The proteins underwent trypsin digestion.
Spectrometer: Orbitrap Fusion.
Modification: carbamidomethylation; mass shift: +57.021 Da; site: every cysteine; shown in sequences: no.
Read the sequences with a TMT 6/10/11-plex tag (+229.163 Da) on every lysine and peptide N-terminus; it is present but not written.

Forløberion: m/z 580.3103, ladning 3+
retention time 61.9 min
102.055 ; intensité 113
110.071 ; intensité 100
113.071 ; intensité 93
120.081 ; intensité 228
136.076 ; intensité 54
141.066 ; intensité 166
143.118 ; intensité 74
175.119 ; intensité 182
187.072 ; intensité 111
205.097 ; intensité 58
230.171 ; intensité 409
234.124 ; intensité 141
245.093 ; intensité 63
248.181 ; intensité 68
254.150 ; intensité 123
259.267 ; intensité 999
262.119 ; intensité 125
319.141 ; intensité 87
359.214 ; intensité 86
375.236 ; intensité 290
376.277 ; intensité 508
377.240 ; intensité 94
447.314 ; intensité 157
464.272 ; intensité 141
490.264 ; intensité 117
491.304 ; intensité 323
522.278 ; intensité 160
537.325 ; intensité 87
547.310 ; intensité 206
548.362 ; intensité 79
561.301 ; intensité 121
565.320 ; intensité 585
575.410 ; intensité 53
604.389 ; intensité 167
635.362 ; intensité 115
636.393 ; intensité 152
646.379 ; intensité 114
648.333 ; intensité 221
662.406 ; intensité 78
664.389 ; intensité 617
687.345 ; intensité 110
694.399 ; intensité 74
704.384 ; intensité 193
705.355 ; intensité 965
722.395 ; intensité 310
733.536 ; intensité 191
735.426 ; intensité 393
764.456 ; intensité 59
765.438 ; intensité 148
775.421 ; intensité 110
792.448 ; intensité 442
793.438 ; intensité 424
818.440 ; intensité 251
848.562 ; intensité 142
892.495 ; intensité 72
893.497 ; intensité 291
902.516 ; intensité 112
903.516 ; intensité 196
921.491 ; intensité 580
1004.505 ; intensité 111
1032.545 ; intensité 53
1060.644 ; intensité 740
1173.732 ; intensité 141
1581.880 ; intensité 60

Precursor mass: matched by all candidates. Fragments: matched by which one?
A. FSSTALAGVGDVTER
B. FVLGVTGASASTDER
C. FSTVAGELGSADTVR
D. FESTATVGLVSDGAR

Option C. b and y ions with a match: 3 for A, 2 for B, 15 for C and 2 for D.

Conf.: 99%
Annotation: y1 (175.12), y3 (375.24), y4 (490.26), y5 (561.30), y6 (648.33), y7 (705.36), y8 (818.44), y10 (1004.51), b1 (377.24), b2 (464.27), b3 (565.32), b4 (664.39), b5 (735.43), b6 (792.45), b7 (921.49), y7-H2O (687.35), b3-H2O (547.31), b4-H2O (646.38), a3 (537.33), a4 (636.39), a6 (764.46), a7 (893.50), int GE (187.07), immonium E (102.06), immonium F (120.08), cleaved tag (230.17)
Probable second peptide in the scan: EYLSAVNQLDK (3+), giving y1 (376.28), y2 (491.30), b2 (522.28), y3 (604.39), b3 (635.36), b4 (722.40), b5 (793.44), b6 (892.50)